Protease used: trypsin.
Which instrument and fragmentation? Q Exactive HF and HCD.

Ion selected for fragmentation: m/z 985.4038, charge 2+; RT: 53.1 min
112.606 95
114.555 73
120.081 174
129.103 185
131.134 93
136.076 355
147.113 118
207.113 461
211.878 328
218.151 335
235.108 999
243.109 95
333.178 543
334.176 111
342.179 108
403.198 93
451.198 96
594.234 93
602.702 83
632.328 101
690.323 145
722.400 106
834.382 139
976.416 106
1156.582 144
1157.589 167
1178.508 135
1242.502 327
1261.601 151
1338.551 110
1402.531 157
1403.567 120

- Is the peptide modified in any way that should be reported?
  Yes. On the peptide: carbamidomethylation on C6, carbamidomethylation on C8 and oxidation on M9.

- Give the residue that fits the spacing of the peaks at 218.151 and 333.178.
  The observed gap, 115.027, agrees with the residue mass of aspartate (D), 115.027.

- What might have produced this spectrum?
  * YAVSFC[Carbamidomethyl]TC[Carbamidomethyl]M[Oxidation]SDEAVDAK - 0.99

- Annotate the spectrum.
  {"b2": 235.11, "y3": 333.18, "a2": 207.11, "Imm-Y": 136.08, "y2": 218.15, "y11": 1242.50, "y1-18": 129.10, "Imm-F": 120.08, "y12": 1402.53, "y8": 834.38, "y11-64": 1178.51, "y1": 147.11, "b3": 334.18, "y6": 632.33, "b4-18": 403.20}